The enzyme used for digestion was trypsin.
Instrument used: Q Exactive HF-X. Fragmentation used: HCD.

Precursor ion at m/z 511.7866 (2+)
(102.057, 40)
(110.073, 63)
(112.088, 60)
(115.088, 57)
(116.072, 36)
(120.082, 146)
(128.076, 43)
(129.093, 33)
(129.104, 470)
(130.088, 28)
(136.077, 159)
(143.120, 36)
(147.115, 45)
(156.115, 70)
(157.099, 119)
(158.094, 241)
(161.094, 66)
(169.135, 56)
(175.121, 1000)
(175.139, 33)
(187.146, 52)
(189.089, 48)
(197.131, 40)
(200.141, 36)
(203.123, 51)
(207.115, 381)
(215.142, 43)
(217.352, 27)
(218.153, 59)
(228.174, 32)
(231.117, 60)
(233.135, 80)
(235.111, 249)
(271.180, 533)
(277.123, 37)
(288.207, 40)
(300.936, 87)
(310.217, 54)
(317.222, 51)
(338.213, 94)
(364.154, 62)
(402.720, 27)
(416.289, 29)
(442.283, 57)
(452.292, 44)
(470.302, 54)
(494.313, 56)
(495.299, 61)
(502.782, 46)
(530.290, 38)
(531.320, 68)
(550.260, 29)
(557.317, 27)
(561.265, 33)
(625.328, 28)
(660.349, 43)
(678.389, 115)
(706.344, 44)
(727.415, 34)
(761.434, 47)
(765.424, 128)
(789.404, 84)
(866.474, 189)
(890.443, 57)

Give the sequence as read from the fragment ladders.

Charge 2+ and m/z 511.7866 put the neutral mass of the precursor at 1021.559 Da.

Here is the y series, read from the C-terminus and starting from water plus a proton (19.018):
y1 147.115: +128.097 = K
y2 218.153: +71.038 = A
y3 317.222: +99.069 = V
y4 416.289: +99.067 = V
y5 531.320: +115.031 = D
y6 678.389: +147.069 = F
y7 765.424: +87.035 = S
y8 866.474: +101.050 = T
End of the y ladder to MH+: 156.09 = a mass that would fit R, or G + V

b ladder, read from the N-terminal end, beginning with a proton (1.007):
b 157.099: +156.092 = a mass that would fit R, or G + V
b 706.344: +549.245 = an unresolved gap
Spacing between the final b ion and MH+ minus water: 298.21 = an unresolved gap

These singly charged ions give only part of the sequence: <gap 156.092>TSFDVVAK.

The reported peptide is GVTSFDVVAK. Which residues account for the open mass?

The gap of 156.092 is GV, calculated 156.090.
Whole peptide: calculated 1021.544 Da, measured 1021.559.

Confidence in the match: 99%
Annotated peaks: 120.082 = imm(F), 129.104 = a2, 130.088 = y1-17, 147.115 = y1, 157.099 = b2, 200.141 = y2-18, 218.153 = y2, 317.222 = y3, 416.289 = y4, 502.782 = precursor-18^2, 531.320 = y5, 678.389 = y6, 706.344 = b7, 765.424 = y7, 866.474 = y8